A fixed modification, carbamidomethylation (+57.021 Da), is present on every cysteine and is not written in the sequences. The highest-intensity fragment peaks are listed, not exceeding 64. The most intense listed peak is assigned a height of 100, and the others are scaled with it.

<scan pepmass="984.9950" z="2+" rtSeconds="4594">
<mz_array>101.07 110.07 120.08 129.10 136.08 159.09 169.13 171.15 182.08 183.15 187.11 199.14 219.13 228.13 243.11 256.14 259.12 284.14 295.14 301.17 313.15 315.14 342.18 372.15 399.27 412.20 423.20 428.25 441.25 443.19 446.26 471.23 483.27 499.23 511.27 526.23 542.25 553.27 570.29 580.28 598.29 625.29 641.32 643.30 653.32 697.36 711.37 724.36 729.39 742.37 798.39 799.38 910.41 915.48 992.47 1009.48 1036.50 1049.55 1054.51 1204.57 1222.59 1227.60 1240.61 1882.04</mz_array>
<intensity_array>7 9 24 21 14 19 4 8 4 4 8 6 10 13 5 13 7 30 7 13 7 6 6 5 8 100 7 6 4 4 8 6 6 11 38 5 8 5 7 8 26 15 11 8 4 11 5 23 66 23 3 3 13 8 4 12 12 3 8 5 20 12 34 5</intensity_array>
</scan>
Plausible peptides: {"VVGGQEATPNTWPWQVSL": "almost certain"}
Modifications: none
Molecular formula: C90H133N23O27
Calculated mass: 1967.9741 Da
Precursor mass error: +0.7 ppm
Share of listed intensity explained: 62%
Backbone bonds with an ion: 9 of 17
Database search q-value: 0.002
From protein: Chymotrypsin-like elastase family member 2A (Cela2a, P05208)
Taxon: Mus musculus
Assignments: 412.20 [int(PWQ)] | 729.39 [y6] | 511.27 [int(PWQV)] | 1240.61 [b12] | 598.29 [int(PWQVS)] | 724.36 [b8-18] | 742.37 [b8] | 1222.59 [b12-18] | 159.09 [immonium W] | 1036.50 [b11-18] | 1227.60 [y10] | 641.32 [b7] | 499.23 [int(PNTW)] | 219.13 [y2] | 171.15 [a2] | 446.26 [y4] | 1054.51 [b11] | 915.48 [y7] | 570.29 [b6] | 101.07 [immonium Q] | 295.14 [int(TPN-18)] | 313.15 [int(TPN)] | 342.18 [int(VGGQ)] | 428.25 [y4-18] | 199.14 [b2] | 243.11 [int(GGQ)] | 711.37 [y6-18] | 372.15 [int(GGQE)] | 441.25 [b5]

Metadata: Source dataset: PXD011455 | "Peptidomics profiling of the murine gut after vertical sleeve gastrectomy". Source organism: Mus musculus. Protease digestion: not performed. Mass spectrometer: Q Exactive.